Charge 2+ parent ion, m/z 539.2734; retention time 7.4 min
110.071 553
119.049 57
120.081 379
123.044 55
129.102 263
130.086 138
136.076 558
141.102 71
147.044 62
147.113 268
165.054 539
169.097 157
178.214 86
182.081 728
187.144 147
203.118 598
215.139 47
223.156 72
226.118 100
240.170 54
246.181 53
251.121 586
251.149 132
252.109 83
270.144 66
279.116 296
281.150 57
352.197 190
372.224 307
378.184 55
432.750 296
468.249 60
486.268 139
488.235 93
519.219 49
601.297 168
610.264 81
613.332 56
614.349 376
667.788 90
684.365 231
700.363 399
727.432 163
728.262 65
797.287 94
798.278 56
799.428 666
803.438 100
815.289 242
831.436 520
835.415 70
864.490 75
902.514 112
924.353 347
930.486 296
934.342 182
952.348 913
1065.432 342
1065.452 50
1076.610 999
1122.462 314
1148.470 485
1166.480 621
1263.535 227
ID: FMVVDNPQK (high)
Theoretical neutral mass: 1076.5325 Da
Error: -0.2 ppm
Matched intensity: 23%
Order not shown by the fragments: F1-M2, P7-Q8
Fragment ions: 147.113 y1, 372.224 y3, 486.268 y4, 601.297 y5, 700.363 y6, 799.428 y7, 279.116 b2, 378.184 b3, 129.102 y1-H2O, 130.086 y1-NH3, 251.121 a2, 120.081 imm(F)
Probably co-isolated: TIHLPEQLK (2+, m/z 539.82): 215.139 b2, 352.197 b3, 614.349 y5, 727.432 y6, 864.490 y7

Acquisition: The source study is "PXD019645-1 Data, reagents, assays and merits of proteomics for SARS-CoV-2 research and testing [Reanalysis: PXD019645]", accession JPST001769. Enzymatic digestion was performed using trypsin. Acquisition was done on Orbitrap Fusion Lumos.